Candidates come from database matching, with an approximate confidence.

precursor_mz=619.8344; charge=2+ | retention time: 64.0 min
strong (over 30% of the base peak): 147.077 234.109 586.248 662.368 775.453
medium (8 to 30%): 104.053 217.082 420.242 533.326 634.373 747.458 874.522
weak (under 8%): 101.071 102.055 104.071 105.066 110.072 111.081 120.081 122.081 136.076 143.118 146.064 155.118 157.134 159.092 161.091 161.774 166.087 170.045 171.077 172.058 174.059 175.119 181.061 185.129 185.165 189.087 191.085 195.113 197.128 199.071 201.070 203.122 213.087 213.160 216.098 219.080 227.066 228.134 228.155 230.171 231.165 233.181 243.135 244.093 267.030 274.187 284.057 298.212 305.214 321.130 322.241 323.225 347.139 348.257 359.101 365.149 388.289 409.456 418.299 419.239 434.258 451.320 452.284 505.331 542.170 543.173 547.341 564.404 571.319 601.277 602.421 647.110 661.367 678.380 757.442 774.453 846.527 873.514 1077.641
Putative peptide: [+304.2071]-DIELVMSQ
Confidence: 0.99
PTMs: a TMTpro tag on the N-terminus
Theoretical neutral mass: 1237.6549 Da
Bonds covered: 7 of 7
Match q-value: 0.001
From protein: Nascent polypeptide-associated complex subunit alpha (NACA, Q13765)
Residues: 180-187
Cleavage: one end was not made by the enzyme
Order taken from the database: none
Assigned peaks: 662.368 = b3, 775.453 = b4, 147.077 = y1, 234.109 = y2, 420.242 = b1, 874.522 = b5, 217.082 = y2-17, 533.326 = b2, 104.053 = imm M, 747.458 = a4, 634.373 = a3, 102.055 = imm E, 846.527 = a5, 216.098 = y2-18, 305.214 = tag ion, 505.331 = a2, 101.071 = imm Q, 347.139 = y3-18, 191.085 = internal MS-28, 219.080 = internal MS, 365.149 = y3, 185.165 = internal LV-28, 213.160 = internal LV, 243.135 = internal IE, 201.070 = internal MS-18, 757.442 = b4-18

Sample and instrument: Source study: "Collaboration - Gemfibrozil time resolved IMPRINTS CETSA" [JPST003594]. Source organism: Homo sapiens. Experimental condition: strain: PC3; fraction: 5. Protein cleavage by trypsin. Instrument used: Q Exactive. Fragmentation used: HCD.